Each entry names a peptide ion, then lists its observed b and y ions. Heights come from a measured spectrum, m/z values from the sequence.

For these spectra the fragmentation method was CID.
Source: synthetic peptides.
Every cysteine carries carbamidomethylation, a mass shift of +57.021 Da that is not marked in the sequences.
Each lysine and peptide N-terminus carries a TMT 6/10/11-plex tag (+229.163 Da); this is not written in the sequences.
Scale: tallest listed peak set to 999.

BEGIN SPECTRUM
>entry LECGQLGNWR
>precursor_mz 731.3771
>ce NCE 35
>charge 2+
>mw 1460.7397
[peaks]
323.177 ... 20 = y5^2
343.254 ... 380 = b1
361.198 ... 90 = y2
472.297 ... 599 = b2
475.241 ... 50 = y3
532.263 ... 260 = y4
560.254 ... 10 = y9^2
632.328 ... 240 = b3
645.347 ... 250 = y5
689.349 ... 170 = b4
773.405 ... 80 = y6
817.408 ... 999 = b5
830.427 ... 380 = y7
930.492 ... 549 = b6
987.513 ... 310 = b7
990.457 ... 869 = y8
1101.556 ... 719 = b8
1119.500 ... 759 = y9
1287.635 ... 270 = b9
END SPECTRUM

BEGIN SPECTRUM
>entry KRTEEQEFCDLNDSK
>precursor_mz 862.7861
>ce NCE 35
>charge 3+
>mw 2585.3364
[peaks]
346.692 ... 20 = y4^2
376.276 ... 40 = y1
422.792 ... 10 = b3^2
463.308 ... 400 = y2
487.313 ... 50 = b4^2
551.835 ... 130 = b5^2
578.335 ... 40 = y3
587.428 ... 60 = b1
615.864 ... 60 = b6^2
680.385 ... 180 = b7^2
692.378 ... 100 = y4
743.529 ... 20 = b2
753.919 ... 60 = b8^2
805.462 ... 430 = y5
807.369 ... 10 = y11^2
833.935 ... 30 = b9^2
844.577 ... 70 = b3
891.448 ... 999 = b10^2
920.489 ... 60 = y6
947.990 ... 80 = b11^2
973.620 ... 20 = b4
1000.465 ... 20 = y14^2
1005.012 ... 100 = b12^2
1062.525 ... 649 = b13^2
1080.519 ... 50 = y7
1102.662 ... 30 = b5
1106.041 ... 40 = b14^2
1227.588 ... 70 = y8
1230.721 ... 10 = b6
1356.630 ... 10 = y9
1359.763 ... 30 = b7
1484.689 ... 20 = y10
1506.832 ... 10 = b8
1613.731 ... 20 = y11
1781.889 ... 20 = b10
END SPECTRUM

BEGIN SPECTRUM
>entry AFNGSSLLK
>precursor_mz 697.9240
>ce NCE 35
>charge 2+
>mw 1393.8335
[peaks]
301.207 ... 609 = b1
376.276 ... 999 = y1
448.276 ... 480 = b2
489.360 ... 729 = y2
562.319 ... 599 = b3
602.444 ... 280 = y3
619.340 ... 430 = b4
706.372 ... 170 = b5
776.508 ... 340 = y5
793.404 ... 290 = b6
833.529 ... 669 = y6
906.488 ... 649 = b7
947.572 ... 759 = y7
1019.572 ... 869 = b8
1094.641 ... 879 = y8
END SPECTRUM

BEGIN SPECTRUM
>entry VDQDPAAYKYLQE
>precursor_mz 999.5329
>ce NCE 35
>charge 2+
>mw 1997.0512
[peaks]
329.239 ... 40 = b1
444.266 ... 230 = b2
572.324 ... 50 = b3
687.351 ... 949 = b4
723.903 ... 130 = b9^2
805.435 ... 180 = b10^2
855.441 ... 30 = b6
861.977 ... 200 = b11^2
909.524 ... 70 = y5
926.478 ... 490 = b7
1072.588 ... 70 = y6
1089.541 ... 40 = b8
1143.625 ... 40 = y7
1214.662 ... 10 = y8
1311.715 ... 999 = y9
1426.742 ... 50 = y10
1446.799 ... 10 = b9
1554.800 ... 140 = y11
1669.827 ... 70 = y12
END SPECTRUM

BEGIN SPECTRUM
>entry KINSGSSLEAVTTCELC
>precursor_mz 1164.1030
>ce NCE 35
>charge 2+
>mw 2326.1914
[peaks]
581.206 ... 40 = y4
587.428 ... 110 = b1
623.382 ... 60 = b8^2
682.253 ... 30 = y5
687.903 ... 270 = b9^2
700.512 ... 40 = b2
723.422 ... 480 = b10^2
772.956 ... 490 = b11^2
783.301 ... 70 = y6
814.555 ... 210 = b3
823.480 ... 170 = b12^2
874.004 ... 90 = b13^2
882.370 ... 60 = y7
901.587 ... 60 = b4
953.407 ... 20 = y8
954.019 ... 110 = b14^2
958.609 ... 70 = b5
1018.540 ... 999 = b15^2
1045.641 ... 70 = b6
1075.082 ... 509 = b16^2
1082.449 ... 40 = y9
1132.673 ... 270 = b7
1245.757 ... 120 = b8
1374.799 ... 270 = b9
1445.836 ... 240 = b10
1544.905 ... 549 = b11
1627.694 ... 30 = y15
1645.953 ... 120 = b12
1747.000 ... 60 = b13
END SPECTRUM

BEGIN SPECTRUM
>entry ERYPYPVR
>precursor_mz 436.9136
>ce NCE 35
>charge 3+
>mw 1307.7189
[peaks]
175.119 ... 300 = y1
186.124 ... 20 = y3^2
258.161 ... 689 = b2^2
274.187 ... 20 = y2
316.182 ... 80 = y5^2
339.692 ... 180 = b3^2
359.213 ... 120 = b1
371.240 ... 519 = y3
388.219 ... 70 = b4^2
397.713 ... 40 = y6^2
469.750 ... 529 = b5^2
475.764 ... 190 = y7^2
515.314 ... 30 = b2
518.277 ... 609 = b6^2
534.303 ... 90 = y4
567.811 ... 999 = b7^2
631.356 ... 340 = y5
794.420 ... 70 = y6
938.493 ... 10 = b5
END SPECTRUM

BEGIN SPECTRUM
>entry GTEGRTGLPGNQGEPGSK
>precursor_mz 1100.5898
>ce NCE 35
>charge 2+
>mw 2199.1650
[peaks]
376.276 ... 79 = y1
517.282 ... 79 = b3
617.382 ... 999 = y4
727.881 ... 53 = b13^2
730.405 ... 79 = b5
746.425 ... 26 = y5
792.402 ... 131 = b14^2
803.446 ... 79 = y6
813.942 ... 53 = y14^2
831.452 ... 26 = b6
842.452 ... 342 = y15^2
869.440 ... 26 = b16^2
888.474 ... 26 = b7
906.974 ... 26 = y16^2
912.956 ... 79 = b17^2
931.505 ... 79 = y7
957.498 ... 79 = y17^2
1001.558 ... 421 = b8
1155.632 ... 26 = b10
1199.622 ... 526 = y10
1269.675 ... 79 = b11
1312.706 ... 26 = y11
1369.727 ... 79 = y12
1397.733 ... 105 = b12
1454.755 ... 53 = b13
1470.775 ... 105 = y13
1583.797 ... 894 = b14
1626.876 ... 26 = y14
1683.898 ... 131 = y15
1737.872 ... 53 = b16
1824.904 ... 79 = b17
END SPECTRUM

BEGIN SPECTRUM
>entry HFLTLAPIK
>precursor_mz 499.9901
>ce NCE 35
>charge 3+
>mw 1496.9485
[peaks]
293.710 ... 500 = y3^2
329.228 ... 70 = y4^2
364.718 ... 30 = b4^2
376.276 ... 110 = y1
421.260 ... 260 = b5^2
456.779 ... 999 = b6^2
489.360 ... 50 = y2
561.847 ... 40 = b8^2
586.413 ... 879 = y3
627.382 ... 20 = b3
657.450 ... 50 = y4
728.429 ... 20 = b4
841.513 ... 30 = b5
912.550 ... 160 = b6
END SPECTRUM

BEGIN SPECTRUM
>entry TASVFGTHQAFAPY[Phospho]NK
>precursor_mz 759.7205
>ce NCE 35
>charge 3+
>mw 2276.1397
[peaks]
331.218 ... 10 = b1
367.178 ... 10 = y3^2
376.276 ... 230 = y1
402.255 ... 40 = b2
415.704 ... 130 = y4^2
451.223 ... 20 = y5^2
489.287 ... 50 = b3
490.319 ... 40 = y2
515.780 ... 90 = b8^2
524.757 ... 90 = y6^2
560.276 ... 10 = y7^2
579.809 ... 410 = b9^2
588.355 ... 30 = b4
615.327 ... 410 = b10^2
624.305 ... 30 = y8^2
688.862 ... 989 = b11^2
692.834 ... 50 = y9^2
724.380 ... 999 = b12^2
733.348 ... 190 = y3
735.424 ... 80 = b5
743.358 ... 80 = y10^2
771.869 ... 20 = y11^2
772.907 ... 10 = b13^2
792.445 ... 40 = b6
830.401 ... 949 = y4
845.403 ... 30 = y12^2
893.493 ... 70 = b7
894.937 ... 40 = y13^2
901.438 ... 400 = y5
951.443 ... 40 = b15^2
973.972 ... 40 = y15^2
1030.552 ... 50 = b8
1048.507 ... 140 = y6
1119.544 ... 100 = y7
1158.610 ... 20 = b9
1247.602 ... 20 = y8
1447.753 ... 50 = b12
END SPECTRUM

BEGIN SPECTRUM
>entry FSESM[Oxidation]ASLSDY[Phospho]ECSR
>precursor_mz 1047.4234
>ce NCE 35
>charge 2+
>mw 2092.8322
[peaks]
377.239 ... 180 = b1
422.182 ... 130 = y3
464.271 ... 110 = b2
551.224 ... 70 = y4
593.313 ... 400 = b3
680.345 ... 180 = b4
707.754 ... 110 = y11^2
751.270 ... 10 = y12^2
794.254 ... 999 = y5
815.792 ... 20 = y13^2
827.381 ... 190 = b5
859.308 ... 20 = y14^2
898.418 ... 240 = b6
909.281 ... 170 = y6
985.450 ... 330 = b7
996.313 ... 559 = y7
1098.534 ... 250 = b8
1109.397 ... 220 = y8
1185.566 ... 100 = b9
1196.429 ... 410 = y9
1267.466 ... 230 = y10
1300.593 ... 579 = b10
1414.501 ... 80 = y11
1501.533 ... 200 = y12
1543.623 ... 40 = b11
1630.576 ... 20 = y13
1672.665 ... 60 = b12
1717.608 ... 110 = y14
1832.696 ... 10 = b13
1919.728 ... 20 = b14
END SPECTRUM

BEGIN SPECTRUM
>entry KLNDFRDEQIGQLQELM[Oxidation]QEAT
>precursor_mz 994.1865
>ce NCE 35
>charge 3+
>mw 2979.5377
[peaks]
448.204 ... 18 = y4
465.295 ... 382 = b4^2
587.428 ... 36 = b1
595.239 ... 55 = y5
616.879 ... 55 = b6^2
674.393 ... 273 = b7^2
700.512 ... 36 = b2
708.323 ... 18 = y6
738.914 ... 73 = b8^2
802.943 ... 327 = b9^2
814.555 ... 18 = b3
837.366 ... 18 = y7
859.486 ... 836 = b10^2
887.996 ... 781 = b11^2
929.582 ... 291 = b4
952.026 ... 382 = b12^2
952.955 ... 418 = y16^2
965.424 ... 36 = y8
1008.568 ... 327 = b13^2
1072.597 ... 436 = b14^2
1078.509 ... 36 = y9
1137.118 ... 418 = b15^2
1193.660 ... 999 = b16^2
1263.589 ... 73 = y11
1267.178 ... 654 = b17^2
1331.207 ... 73 = b18^2
1347.779 ... 36 = b7
1376.673 ... 36 = y12
1395.729 ... 55 = b19^2
1633.774 ... 18 = y14
END SPECTRUM

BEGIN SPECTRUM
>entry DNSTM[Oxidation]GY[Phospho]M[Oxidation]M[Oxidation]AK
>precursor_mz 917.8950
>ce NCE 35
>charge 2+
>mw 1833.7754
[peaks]
345.197 ... 999 = b1
376.276 ... 480 = y1
447.313 ... 230 = y2
459.240 ... 390 = b2
546.272 ... 240 = b3
594.348 ... 90 = y3
645.263 ... 10 = y8^2
647.320 ... 380 = b4
688.779 ... 30 = y9^2
741.384 ... 150 = y4
745.800 ... 20 = y10^2
794.355 ... 470 = b5
851.377 ... 410 = b6
984.413 ... 80 = y5
1041.435 ... 370 = y6
1094.406 ... 180 = b7
1188.470 ... 170 = y7
1241.442 ... 90 = b8
1289.518 ... 180 = y8
1376.550 ... 180 = y9
1388.477 ... 40 = b9
1459.514 ... 250 = b10
1490.593 ... 500 = y10
END SPECTRUM

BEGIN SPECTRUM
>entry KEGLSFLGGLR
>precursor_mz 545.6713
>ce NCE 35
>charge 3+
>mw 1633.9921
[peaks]
175.119 ... 120 = y1
294.218 ... 100 = b1^2
345.224 ... 90 = y3
358.739 ... 609 = b2^2
387.250 ... 290 = b3^2
402.246 ... 170 = y4
431.761 ... 30 = y8^2
443.792 ... 390 = b4^2
487.308 ... 440 = b5^2
515.330 ... 150 = y5
524.793 ... 20 = y10^2
560.842 ... 559 = b6^2
587.428 ... 20 = b1
617.384 ... 480 = b7^2
645.895 ... 310 = b8^2
662.398 ... 130 = y6
674.405 ... 999 = b9^2
716.471 ... 20 = b2
730.948 ... 480 = b10^2
749.430 ... 250 = y7
773.492 ... 10 = b3
862.515 ... 40 = y8
886.576 ... 20 = b4
919.536 ... 270 = y9
973.608 ... 10 = b5
1048.579 ... 60 = y10
END SPECTRUM

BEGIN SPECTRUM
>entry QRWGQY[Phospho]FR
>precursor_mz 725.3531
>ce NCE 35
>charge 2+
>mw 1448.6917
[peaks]
322.187 ... 60 = y2
358.229 ... 260 = b1
375.652 ... 50 = y5^2
443.248 ... 90 = b5^2
514.330 ... 619 = b2
546.742 ... 100 = y7^2
565.217 ... 370 = y3
638.297 ... 470 = b7^2
693.276 ... 130 = y4
700.409 ... 519 = b3
750.297 ... 999 = y5
757.431 ... 160 = b4
885.489 ... 220 = b5
936.376 ... 959 = y6
1092.478 ... 150 = y7
1128.519 ... 70 = b6
1275.587 ... 350 = b7
END SPECTRUM